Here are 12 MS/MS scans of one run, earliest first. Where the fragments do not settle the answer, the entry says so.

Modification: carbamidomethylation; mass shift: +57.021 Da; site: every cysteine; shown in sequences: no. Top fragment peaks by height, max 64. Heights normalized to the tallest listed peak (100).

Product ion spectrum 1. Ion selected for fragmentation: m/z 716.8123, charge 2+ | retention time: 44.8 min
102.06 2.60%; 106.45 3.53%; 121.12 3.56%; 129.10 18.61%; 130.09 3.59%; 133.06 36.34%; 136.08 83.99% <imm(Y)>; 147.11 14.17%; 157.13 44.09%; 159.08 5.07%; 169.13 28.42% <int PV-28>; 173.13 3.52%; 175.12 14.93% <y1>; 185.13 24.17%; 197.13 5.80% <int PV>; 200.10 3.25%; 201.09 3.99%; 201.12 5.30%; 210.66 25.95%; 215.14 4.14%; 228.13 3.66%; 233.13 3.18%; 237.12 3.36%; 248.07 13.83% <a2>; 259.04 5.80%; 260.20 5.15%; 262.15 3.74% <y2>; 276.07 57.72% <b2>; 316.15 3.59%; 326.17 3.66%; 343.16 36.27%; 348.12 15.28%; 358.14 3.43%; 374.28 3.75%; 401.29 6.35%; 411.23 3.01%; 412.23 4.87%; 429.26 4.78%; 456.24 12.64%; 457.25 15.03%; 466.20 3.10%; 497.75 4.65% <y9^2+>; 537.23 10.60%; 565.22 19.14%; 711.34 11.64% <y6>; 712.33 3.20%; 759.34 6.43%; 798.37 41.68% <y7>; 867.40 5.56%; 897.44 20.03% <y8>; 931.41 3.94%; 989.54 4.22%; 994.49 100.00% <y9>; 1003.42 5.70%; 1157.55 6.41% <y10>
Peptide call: DCYPVSGQTYSR
Certainty: very strong, 99%
Theoretical neutral mass: 1431.6089 Da
Share of listed intensity explained: 50%
Residues the ladder does not order: D1-C2, G7-Y10

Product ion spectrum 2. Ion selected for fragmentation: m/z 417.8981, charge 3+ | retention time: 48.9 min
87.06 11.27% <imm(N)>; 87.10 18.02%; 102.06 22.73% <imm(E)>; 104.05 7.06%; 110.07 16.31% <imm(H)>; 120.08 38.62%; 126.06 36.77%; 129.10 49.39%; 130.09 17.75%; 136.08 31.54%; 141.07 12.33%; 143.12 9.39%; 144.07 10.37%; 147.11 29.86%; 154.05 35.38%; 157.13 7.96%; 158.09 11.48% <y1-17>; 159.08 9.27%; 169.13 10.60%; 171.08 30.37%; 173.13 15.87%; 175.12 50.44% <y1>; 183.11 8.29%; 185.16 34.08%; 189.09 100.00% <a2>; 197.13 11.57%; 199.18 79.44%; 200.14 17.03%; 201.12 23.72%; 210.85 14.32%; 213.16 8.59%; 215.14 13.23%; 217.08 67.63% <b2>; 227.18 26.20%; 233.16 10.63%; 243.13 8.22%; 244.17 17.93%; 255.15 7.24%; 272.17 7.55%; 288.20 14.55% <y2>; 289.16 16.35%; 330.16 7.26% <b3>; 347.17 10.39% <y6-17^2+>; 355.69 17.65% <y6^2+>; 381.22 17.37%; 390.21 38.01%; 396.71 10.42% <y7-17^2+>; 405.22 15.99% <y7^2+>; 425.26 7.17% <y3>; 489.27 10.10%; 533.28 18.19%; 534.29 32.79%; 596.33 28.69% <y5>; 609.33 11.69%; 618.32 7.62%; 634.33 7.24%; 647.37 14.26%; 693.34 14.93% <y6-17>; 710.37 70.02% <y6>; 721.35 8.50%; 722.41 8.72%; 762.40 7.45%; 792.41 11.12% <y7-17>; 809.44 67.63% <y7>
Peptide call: SELIVNGNHIR
Certainty: very strong, 99%
Theoretical neutral mass: 1250.6731 Da
Share of listed intensity explained: 39%
Residues the ladder does not order: S1-E2, G7-N8

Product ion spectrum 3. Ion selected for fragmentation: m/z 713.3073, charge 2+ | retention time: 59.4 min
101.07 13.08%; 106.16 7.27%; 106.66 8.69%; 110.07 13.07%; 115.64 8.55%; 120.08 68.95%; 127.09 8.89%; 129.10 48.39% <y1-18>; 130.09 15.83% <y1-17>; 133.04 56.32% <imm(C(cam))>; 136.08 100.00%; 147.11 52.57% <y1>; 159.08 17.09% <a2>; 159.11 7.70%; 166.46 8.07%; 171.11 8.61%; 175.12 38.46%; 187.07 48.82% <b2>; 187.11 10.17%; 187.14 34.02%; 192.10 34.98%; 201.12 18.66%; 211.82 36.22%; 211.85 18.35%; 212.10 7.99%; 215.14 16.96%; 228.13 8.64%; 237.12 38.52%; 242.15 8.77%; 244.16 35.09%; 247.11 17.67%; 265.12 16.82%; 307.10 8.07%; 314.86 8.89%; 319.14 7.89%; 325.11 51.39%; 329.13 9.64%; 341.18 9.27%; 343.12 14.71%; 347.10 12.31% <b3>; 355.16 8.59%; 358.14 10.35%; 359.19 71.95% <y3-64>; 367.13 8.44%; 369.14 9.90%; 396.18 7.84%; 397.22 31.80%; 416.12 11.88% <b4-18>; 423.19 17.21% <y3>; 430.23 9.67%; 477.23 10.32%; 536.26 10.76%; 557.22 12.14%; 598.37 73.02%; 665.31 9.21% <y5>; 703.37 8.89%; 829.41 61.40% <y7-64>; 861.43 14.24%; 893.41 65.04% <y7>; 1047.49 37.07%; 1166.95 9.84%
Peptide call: DACSVPMEIM(ox)EK
Certainty: very strong, 98%
Theoretical neutral mass: 1424.5986 Da
Share of listed intensity explained: 34%
Residues the ladder does not order: D1-A2, S4-V5, P6-M7, E8-I9, M10-E11

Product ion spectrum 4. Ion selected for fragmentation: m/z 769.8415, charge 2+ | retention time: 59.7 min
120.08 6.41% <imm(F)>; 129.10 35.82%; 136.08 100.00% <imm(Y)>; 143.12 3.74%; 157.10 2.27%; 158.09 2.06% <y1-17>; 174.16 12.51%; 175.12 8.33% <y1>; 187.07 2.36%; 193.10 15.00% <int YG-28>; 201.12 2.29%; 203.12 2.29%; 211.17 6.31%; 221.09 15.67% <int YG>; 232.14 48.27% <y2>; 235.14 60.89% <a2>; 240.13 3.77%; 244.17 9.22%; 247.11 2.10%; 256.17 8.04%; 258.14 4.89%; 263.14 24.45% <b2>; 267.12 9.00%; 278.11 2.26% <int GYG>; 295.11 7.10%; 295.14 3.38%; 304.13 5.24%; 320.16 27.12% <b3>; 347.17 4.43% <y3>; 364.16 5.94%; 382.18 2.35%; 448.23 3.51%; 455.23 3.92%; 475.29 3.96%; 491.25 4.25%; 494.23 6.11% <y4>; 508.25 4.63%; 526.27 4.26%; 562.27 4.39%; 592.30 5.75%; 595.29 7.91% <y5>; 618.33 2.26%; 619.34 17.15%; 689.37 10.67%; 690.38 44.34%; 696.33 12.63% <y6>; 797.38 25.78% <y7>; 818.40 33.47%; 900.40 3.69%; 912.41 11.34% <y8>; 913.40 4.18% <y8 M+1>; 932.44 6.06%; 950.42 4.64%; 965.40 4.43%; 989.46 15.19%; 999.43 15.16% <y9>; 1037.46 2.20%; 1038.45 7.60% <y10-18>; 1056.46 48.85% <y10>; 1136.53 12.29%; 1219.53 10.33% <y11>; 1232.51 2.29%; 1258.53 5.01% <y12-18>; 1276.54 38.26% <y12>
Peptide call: VYGYGSDTTTFDGR
Certainty: very strong, 99%
Theoretical neutral mass: 1537.6685 Da
Share of listed intensity explained: 61%
Residues the ladder does not order: V1-Y2
Probable second peptide in the scan: VGVM(ox)FGNPETTTGGR/2 at m/z 769.87, with b2 (157.10); b3 (256.17); y5 (491.25); y6 (592.30); y8 (818.40); y9 (932.44); y10 (989.46); y11 (1136.53)

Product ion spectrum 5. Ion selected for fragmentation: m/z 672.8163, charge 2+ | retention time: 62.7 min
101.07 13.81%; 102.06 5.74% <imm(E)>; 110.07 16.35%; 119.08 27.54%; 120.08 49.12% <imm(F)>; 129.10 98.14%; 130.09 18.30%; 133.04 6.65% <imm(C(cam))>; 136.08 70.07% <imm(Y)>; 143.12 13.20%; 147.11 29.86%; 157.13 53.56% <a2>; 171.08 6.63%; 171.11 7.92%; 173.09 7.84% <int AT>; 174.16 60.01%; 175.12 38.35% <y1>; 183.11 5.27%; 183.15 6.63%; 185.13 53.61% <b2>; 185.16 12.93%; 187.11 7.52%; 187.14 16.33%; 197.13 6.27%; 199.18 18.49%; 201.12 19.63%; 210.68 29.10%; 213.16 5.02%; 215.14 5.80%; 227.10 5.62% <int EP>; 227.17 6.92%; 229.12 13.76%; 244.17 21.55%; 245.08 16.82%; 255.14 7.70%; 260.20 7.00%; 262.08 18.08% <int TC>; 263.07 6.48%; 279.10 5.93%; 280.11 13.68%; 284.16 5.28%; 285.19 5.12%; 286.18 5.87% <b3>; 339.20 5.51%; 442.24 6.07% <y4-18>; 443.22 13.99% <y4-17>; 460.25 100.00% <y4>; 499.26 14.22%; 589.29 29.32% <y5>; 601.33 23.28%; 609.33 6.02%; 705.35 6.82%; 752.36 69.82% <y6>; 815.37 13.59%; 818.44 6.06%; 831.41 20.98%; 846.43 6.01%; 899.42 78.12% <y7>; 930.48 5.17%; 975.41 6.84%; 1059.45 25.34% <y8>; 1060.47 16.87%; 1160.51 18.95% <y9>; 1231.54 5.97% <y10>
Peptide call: LATCFYEPSTR
Certainty: very strong, 99%
Theoretical neutral mass: 1343.6180 Da
Share of listed intensity explained: 50%
Residues the ladder does not order: P8-T10

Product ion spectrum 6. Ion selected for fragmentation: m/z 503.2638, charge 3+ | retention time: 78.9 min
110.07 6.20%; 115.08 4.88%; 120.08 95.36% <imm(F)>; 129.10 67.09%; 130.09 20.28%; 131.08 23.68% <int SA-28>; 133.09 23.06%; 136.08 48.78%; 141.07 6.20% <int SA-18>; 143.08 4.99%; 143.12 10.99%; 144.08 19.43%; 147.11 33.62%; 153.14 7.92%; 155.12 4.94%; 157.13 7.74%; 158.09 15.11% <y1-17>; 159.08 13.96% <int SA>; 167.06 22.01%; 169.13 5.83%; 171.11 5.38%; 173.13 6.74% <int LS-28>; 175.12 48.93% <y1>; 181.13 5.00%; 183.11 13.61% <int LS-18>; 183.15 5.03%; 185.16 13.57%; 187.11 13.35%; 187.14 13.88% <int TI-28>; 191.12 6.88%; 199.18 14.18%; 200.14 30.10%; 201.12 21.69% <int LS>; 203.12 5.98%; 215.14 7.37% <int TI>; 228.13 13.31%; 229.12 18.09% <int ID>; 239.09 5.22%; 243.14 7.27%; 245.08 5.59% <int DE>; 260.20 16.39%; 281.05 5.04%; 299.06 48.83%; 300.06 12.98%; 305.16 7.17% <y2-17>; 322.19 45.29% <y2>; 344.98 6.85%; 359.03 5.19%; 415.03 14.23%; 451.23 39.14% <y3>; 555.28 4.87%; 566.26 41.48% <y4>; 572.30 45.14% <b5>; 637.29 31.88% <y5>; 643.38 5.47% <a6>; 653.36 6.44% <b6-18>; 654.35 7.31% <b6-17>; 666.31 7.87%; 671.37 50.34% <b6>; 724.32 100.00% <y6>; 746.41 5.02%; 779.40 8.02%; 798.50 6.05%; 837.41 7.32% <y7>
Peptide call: KNTIDVLSADEFR
Certainty: very strong, 99%
Theoretical neutral mass: 1506.7678 Da
Share of listed intensity explained: 55%
Residues the ladder does not order: K1-D5

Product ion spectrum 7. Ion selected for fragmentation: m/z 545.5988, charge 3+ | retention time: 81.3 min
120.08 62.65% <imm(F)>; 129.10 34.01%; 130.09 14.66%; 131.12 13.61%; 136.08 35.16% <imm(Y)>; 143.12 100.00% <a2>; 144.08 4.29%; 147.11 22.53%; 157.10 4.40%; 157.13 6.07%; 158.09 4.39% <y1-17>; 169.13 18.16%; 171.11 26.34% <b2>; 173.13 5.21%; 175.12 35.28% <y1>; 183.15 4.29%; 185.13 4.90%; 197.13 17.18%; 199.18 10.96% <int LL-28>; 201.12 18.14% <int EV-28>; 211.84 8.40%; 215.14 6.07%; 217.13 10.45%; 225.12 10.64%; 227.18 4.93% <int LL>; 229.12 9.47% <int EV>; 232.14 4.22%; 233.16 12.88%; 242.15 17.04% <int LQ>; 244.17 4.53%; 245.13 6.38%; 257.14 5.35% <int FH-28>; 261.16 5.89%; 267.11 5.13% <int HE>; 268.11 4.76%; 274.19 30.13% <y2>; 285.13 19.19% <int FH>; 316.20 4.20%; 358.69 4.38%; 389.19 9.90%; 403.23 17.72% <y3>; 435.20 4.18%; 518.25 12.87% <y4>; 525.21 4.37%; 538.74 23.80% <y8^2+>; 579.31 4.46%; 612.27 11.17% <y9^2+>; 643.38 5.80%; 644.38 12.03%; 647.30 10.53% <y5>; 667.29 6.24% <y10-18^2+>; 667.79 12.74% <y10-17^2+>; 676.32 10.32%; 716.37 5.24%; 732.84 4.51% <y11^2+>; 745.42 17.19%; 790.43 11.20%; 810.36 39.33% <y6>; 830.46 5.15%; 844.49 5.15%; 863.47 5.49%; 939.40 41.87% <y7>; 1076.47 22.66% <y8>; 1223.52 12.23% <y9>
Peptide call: GLLQFHEYEDEVR
Certainty: very strong, 99%
Theoretical neutral mass: 1633.7736 Da
Share of listed intensity explained: 64%
Residues the ladder does not order: G1-L2, L3-Q4

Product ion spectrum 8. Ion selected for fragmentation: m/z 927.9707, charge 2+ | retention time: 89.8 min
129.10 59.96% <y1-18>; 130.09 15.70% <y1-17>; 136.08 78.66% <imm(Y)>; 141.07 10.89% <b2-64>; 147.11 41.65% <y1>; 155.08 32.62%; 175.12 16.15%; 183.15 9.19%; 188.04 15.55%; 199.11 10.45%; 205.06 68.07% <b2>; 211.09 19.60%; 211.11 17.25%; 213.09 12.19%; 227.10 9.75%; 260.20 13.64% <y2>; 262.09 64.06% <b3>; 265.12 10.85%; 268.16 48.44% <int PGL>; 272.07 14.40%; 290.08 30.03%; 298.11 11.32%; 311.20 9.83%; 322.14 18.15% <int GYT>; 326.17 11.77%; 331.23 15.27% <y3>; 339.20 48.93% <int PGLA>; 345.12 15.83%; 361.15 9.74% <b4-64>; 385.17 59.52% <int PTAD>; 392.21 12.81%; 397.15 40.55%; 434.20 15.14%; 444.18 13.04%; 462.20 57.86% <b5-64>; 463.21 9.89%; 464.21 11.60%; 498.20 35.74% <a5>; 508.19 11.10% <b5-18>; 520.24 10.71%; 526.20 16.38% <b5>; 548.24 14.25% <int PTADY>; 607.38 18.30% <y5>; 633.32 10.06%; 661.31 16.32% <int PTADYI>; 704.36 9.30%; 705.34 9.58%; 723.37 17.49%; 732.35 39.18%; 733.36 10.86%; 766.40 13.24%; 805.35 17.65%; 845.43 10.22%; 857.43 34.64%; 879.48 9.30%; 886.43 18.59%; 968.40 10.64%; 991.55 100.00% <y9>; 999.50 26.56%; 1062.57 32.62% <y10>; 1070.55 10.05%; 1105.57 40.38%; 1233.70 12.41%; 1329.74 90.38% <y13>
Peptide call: GM(ox)GYTPGLAPTADYIAIK
Certainty: very strong, 99%
Theoretical neutral mass: 1853.9233 Da
Share of listed intensity explained: 59%
Residues the ladder does not order: G1-M2, Y4-T5, P6-L8, P10-D13, Y14-I15

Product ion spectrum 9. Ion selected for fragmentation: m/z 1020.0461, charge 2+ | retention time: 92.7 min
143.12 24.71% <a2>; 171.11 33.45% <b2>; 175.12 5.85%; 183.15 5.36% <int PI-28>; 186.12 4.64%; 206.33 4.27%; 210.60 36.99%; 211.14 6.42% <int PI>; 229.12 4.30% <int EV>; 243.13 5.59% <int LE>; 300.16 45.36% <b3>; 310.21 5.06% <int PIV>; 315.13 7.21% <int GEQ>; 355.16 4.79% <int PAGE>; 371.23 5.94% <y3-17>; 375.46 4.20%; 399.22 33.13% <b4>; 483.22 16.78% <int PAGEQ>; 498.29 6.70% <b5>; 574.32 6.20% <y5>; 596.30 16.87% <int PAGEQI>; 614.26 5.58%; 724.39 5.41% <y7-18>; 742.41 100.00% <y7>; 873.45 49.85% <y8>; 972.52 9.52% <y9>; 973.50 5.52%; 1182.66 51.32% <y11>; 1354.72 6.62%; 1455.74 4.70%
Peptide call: GLEVVSTGNPIVMPAGEQIK
Certainty: strong, 90%
Theoretical neutral mass: 2038.0769 Da
Share of listed intensity explained: 85%
Residues the ladder does not order: G1-L2, S6-N9, P10-I11, P14-A15, G16-K20

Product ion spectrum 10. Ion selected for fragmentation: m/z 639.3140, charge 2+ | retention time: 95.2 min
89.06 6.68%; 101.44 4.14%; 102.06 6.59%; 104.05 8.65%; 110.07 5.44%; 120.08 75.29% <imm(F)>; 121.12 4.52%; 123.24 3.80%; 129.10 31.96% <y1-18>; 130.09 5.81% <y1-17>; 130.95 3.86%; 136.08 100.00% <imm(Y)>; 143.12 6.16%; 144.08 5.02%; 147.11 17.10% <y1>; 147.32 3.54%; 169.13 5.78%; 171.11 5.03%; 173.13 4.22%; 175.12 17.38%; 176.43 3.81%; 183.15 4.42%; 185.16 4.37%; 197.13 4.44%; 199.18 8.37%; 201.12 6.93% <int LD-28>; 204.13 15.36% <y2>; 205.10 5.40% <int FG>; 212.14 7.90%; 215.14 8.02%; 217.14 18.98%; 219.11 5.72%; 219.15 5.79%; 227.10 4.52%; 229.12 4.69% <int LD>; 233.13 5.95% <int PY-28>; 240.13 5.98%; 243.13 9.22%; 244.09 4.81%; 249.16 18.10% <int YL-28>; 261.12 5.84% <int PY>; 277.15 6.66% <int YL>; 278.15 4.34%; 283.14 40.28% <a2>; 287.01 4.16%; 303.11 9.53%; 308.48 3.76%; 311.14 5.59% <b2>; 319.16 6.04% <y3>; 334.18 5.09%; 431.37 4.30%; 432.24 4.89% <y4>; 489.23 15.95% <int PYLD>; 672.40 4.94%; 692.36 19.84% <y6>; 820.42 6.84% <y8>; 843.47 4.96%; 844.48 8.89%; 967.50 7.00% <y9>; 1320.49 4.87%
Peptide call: YFFGAPYLDGK
Certainty: very strong, 99%
Theoretical neutral mass: 1276.6128 Da
Share of listed intensity explained: 63%
Residues the ladder does not order: Y1-F2, G4-A5, P6-Y7

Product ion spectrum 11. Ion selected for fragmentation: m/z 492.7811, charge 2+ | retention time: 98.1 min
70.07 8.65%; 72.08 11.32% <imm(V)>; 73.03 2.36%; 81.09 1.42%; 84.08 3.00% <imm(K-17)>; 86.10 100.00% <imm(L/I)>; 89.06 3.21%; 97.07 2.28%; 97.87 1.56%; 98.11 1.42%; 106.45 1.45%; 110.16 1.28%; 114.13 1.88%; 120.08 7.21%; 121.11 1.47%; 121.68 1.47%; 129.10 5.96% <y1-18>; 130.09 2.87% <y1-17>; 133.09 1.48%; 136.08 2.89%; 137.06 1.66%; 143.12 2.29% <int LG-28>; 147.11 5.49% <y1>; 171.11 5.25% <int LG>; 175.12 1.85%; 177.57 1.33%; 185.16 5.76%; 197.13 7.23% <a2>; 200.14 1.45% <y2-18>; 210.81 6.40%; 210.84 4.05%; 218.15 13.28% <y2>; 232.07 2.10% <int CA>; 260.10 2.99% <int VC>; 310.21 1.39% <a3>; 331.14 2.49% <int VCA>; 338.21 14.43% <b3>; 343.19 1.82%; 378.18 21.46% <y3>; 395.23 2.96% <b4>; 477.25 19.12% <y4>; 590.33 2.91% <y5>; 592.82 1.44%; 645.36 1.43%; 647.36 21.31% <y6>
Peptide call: (pyro)-QLLGLVCAK
Certainty: very strong, 99%
Theoretical neutral mass: 983.5474 Da
Share of listed intensity explained: 79%
Residues the ladder does not order: Q1-L3

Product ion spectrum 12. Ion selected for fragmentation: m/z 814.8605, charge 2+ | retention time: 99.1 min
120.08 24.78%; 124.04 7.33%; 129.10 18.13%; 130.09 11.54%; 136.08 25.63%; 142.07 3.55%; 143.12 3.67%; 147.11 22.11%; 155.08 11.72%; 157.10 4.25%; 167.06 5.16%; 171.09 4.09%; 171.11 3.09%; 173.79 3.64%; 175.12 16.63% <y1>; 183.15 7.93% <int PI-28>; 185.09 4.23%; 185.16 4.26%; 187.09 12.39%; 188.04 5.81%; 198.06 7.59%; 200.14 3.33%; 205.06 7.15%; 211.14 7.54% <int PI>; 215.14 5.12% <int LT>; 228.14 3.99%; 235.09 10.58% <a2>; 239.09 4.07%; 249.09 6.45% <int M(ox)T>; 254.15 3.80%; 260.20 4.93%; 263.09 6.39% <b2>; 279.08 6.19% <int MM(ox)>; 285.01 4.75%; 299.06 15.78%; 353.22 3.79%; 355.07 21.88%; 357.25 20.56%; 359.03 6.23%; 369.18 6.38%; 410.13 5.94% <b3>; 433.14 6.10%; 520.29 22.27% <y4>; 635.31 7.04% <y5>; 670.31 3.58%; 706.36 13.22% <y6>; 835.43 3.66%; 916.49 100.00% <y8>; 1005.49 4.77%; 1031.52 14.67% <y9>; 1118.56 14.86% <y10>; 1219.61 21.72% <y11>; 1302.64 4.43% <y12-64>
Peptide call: MMM(ox)TSDPIADMLTR
Certainty: weak, 40%
Also possible: M(ox)MMTSDPIADMLTR (very weak, 35%); MM(ox)MTSDPIADMLTR (very weak, 20%)

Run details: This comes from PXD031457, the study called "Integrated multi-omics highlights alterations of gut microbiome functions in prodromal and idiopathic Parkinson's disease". Sample details: organism: human gut metagenome; material: feces. Protease for the digest: trypsin. Spectrometer: Q Exactive HF.